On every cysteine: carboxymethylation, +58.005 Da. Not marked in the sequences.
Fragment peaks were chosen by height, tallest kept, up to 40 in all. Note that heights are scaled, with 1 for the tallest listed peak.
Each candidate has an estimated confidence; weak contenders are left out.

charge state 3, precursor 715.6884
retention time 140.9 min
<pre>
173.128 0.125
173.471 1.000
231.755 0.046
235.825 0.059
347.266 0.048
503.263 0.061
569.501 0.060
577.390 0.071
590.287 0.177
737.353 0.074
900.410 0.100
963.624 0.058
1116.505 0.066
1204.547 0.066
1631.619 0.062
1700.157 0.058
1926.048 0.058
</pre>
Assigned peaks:
  503.26 y4
  590.29 y5
  737.35 y6
  900.41 y7
  1116.51 y9
  173.13 a2
Best match: TVTVWELISSEYFSAEQR
Reliability: fairly high
Mods: none
Elemental formula: C97H145N23O32
Matched intensity: 28%
Cleavages seen: 5 of 17
Measured neutral mass: 2144.043 Da

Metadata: The material is from Sus scrofa. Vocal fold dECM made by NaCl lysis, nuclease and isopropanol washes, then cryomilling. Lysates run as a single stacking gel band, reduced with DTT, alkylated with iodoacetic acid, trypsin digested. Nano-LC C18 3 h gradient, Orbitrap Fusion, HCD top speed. Proteins were digested with trypsin. Instrument used: Orbitrap Fusion.